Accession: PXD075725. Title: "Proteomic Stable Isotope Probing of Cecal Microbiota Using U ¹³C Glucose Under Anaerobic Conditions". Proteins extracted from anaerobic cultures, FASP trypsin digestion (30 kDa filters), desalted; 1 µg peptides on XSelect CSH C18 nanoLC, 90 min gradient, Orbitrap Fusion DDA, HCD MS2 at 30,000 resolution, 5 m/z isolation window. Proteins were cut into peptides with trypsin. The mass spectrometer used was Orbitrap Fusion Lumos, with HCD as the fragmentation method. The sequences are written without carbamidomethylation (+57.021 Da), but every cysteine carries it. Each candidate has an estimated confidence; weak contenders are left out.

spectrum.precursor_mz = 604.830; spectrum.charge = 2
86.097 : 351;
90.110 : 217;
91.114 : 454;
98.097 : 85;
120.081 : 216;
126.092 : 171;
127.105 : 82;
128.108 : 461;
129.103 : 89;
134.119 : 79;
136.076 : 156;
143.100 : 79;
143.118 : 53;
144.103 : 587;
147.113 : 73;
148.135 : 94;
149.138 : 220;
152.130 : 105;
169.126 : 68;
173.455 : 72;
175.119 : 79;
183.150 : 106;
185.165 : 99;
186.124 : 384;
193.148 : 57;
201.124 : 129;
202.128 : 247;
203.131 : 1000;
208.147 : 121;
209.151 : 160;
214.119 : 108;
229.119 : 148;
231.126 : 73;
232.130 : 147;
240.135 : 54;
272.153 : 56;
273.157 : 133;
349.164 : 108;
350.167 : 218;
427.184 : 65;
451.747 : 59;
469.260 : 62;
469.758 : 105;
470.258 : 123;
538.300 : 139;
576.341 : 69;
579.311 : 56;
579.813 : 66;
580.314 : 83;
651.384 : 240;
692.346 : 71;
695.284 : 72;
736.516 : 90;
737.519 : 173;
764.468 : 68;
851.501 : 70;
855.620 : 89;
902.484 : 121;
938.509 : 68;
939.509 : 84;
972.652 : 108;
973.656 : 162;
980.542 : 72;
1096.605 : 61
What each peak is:
86.097 Imm-L/I
651.384 y5
136.076 Imm-Y
229.119 b2
538.300 y4
201.124 a2
175.119 y1
980.542 y8
851.501 y7
764.468 y6
427.184 b4-H2O
Proposed sequence: LDESIISYIR (high)
Chemical formula: C54H89N13O18
Intensity explained: 16%
Order not shown by the fragments: L1-D2, S7-I9